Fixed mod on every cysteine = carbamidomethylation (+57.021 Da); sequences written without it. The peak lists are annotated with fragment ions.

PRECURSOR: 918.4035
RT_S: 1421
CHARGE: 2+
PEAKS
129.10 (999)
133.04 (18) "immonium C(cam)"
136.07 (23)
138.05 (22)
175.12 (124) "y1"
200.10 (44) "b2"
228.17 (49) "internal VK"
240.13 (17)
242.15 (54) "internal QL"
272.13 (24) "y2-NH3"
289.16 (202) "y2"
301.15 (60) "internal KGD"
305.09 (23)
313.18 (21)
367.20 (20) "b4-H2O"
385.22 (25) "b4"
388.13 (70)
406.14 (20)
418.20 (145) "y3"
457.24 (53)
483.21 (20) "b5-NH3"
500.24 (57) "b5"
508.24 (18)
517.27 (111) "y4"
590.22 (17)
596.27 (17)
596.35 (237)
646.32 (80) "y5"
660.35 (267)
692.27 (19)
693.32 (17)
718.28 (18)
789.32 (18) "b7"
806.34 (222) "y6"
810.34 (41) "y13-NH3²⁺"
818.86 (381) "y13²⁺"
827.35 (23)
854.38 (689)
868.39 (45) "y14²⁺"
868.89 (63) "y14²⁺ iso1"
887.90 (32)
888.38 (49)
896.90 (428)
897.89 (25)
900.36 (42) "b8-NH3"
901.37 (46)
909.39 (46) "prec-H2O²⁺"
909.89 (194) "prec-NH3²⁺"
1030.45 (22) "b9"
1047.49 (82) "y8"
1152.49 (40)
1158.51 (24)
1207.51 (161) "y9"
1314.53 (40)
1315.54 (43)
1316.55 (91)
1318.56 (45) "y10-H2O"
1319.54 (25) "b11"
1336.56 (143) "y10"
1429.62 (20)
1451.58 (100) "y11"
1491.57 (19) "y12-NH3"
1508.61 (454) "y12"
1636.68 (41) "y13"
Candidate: [+43.0058]-GVKGDECQLCEVENR [99%]
Modifications: carbamylation on the N-terminus; Elemental formula: C71H118N24O29S2; Calculated monoisotopic mass: 1834.7938 Da; Error: -0.7 ppm; Cleavages seen: 13 of 14; Protein: Attractin (ATRN, O75882); Taxon: Homo sapiens; Neutral mass: 1834.792 Da; Stretches of unproven order: Q8-L9

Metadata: Species of origin: Homo sapiens. Recorded for this sample: material: urine; clinical group: healthy; extract: protein fraction (ultrafiltration retentate, digested); fraction: fraction 3-5; method: LC-MS/MS, Q Exactive. Peptides were fragmented with HCD.